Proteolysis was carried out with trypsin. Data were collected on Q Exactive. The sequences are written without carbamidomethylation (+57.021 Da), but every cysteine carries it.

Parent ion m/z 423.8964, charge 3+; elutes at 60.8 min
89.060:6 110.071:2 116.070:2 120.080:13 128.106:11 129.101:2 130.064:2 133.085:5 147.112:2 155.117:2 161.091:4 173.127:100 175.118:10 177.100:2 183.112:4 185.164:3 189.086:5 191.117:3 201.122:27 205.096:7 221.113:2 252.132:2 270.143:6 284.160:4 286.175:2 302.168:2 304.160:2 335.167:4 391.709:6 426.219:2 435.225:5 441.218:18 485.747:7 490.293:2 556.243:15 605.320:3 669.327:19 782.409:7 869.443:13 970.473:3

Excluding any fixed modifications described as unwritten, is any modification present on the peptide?
None.

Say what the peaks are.
110.071,imm. H
161.091,TS-CO internal
173.127,a(2)+
175.118,y(1)+
183.112,b(2)-H2O+
189.086,TS internal
201.122,b(2)+
221.113,y(3)++
284.160,TSL-H2O internal
302.168,TSL internal
304.160,y(2)+
335.167,y(5)++
391.709,y(6)++
426.219,y(7)-H2O++
435.225,y(7)++
441.218,y(3)+
485.747,y(8)++
556.243,y(4)+
669.327,y(5)+
782.409,y(6)+
869.443,y(7)+

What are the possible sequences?
#1 SLVTSLLDHER | near certain

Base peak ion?
The annotation at m/z 173.127 is a(2)+, which stands for the first 2 residues (SL), charge 1+, minus CO.

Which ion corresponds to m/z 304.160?
What appears at m/z 304.160 is y(2)+, namely the last 2 residues (ER), charge 1+.

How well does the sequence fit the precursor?
The calculated m/z is 423.8981, so the error is -4.0 ppm.